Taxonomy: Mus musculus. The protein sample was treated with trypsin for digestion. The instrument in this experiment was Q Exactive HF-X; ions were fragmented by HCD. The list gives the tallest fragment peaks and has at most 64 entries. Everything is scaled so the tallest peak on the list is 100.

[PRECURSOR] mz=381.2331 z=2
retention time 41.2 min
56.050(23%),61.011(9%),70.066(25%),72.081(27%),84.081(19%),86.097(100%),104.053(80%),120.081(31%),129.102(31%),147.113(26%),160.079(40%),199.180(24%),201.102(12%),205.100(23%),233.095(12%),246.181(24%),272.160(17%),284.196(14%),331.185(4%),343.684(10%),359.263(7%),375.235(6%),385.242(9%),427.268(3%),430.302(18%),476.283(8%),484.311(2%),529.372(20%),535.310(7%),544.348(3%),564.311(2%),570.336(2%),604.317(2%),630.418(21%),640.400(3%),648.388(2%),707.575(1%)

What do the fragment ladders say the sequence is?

The neutral mass of the precursor (m/z 381.2331, 2+) is 760.452 Da.

Starting from water plus a proton (19.018), the y series reads from the C-terminus:
y1 147.113: +128.095 = K
y2 246.181: +99.068 = V
y3 359.263: +113.082 = L/I
y4 430.302: +71.039 = A
y5 529.372: +99.070 = V
y6 630.418: +101.046 = T
Going from the last y ion to the whole peptide (MH+): 131.04 = M

Matched to MTVAIVK, 760.452 Da calc. Telling L from I takes more than these masses.

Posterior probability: 0.99
Annotated peaks: imm. V (72.081), imm. K-NH3 (84.081), imm. L/I (86.097), imm. M (104.053), y1-H2O+ (129.102), y1+ (147.113), a2+ (205.100), b2+ (233.095), y2+ (246.181), int TVA (272.160), int VAI (284.196), y3+ (359.263), int TVAI (385.242), y4+ (430.302), y5+ (529.372), y6+ (630.418)